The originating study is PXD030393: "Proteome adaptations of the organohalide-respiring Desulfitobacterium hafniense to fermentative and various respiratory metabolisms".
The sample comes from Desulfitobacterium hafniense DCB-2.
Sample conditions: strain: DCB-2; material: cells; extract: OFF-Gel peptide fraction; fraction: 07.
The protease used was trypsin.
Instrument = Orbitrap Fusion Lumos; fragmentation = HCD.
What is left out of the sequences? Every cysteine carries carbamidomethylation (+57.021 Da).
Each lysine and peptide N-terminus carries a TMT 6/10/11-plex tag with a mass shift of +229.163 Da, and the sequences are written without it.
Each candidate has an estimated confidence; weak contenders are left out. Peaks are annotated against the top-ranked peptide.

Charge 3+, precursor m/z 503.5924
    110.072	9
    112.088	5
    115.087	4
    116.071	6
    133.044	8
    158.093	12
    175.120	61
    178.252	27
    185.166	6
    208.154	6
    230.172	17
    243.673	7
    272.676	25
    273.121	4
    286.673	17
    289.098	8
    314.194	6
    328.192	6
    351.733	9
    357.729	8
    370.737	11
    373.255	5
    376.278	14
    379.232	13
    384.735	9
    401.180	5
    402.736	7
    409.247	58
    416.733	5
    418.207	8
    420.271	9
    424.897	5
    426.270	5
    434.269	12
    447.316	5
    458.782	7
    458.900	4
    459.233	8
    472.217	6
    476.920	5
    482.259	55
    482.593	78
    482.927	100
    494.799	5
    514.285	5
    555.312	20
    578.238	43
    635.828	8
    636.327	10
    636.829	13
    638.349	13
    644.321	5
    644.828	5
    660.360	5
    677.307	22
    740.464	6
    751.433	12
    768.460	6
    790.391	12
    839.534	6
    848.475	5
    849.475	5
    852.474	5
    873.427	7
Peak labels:
mz,ion
112.088,immonium R-17
133.044,immonium C(cam)
158.093,y1-17
175.120,y1
230.172,cleaved tag
273.121,y2-17
286.673,b3^2
401.180,y3-17
416.733,b5^2
418.207,y3
426.270,b2-17
482.259,prec-64^3
482.593,prec-64^3+i
482.927,prec-64^3+2i
555.312,b3-17
578.238,y4
677.307,y5
768.460,b5-64
790.391,y6
873.427,y7-64
Shortlist:
1) RGEM[+15.9949]LVCQDR: 99%
Mods: oxidation on M4; Formula: C57[13C]4H106N19[15N]O20S2; Monoisotopic mass: 1507.7438 Da; Precursor mass error: +7.6 ppm; Intensity explained: 54%; Cleavages seen: 6 of 9; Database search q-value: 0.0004; Stretches of unproven order: R1-E3, Q8-D9